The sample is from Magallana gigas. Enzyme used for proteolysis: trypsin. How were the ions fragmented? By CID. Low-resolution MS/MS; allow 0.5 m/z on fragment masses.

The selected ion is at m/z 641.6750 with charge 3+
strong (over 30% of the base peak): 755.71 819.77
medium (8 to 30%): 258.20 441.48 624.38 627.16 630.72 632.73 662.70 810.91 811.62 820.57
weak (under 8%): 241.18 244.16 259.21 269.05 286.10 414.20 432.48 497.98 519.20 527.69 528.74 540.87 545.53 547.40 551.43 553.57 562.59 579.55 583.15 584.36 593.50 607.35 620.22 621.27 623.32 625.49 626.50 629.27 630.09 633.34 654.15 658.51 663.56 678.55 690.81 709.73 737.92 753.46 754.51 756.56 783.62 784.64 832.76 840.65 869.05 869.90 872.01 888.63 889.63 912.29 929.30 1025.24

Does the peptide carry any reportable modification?
Modifications to report: none.

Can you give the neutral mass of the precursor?
Mass (neutral) 1922.003 Da, computed as (m/z − 1.00728) × 3.

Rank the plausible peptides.
WVQWAEEIKDSPPIPK (99%)

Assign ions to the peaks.
- y2, 244.16
- a2, 258.20
- b2, 286.10
- b3, 414.20
- y8^2, 441.48
- y5, 551.43
- y11^2, 627.16
- y12^2, 662.70
- y7, 753.46
- y13^2, 755.71
- y14-NH3^2 or y14-H2O^2, 810.91
- y14^2, 819.77
- y15^2, 869.05
- b7, 929.30

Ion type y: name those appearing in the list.
y2, y5, y7, y8, y11, y12, y13, y14 and y15.

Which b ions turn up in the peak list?
b2, b3 and b7.

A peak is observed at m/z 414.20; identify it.
What appears at m/z 414.20 is b3, namely the first 3 residues (WVQ), charge 1+.

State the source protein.
Dynein axonemal heavy chain 12 (A0A8W8L293), residues 1916 to 1931; number of other genes with the same peptide: 1.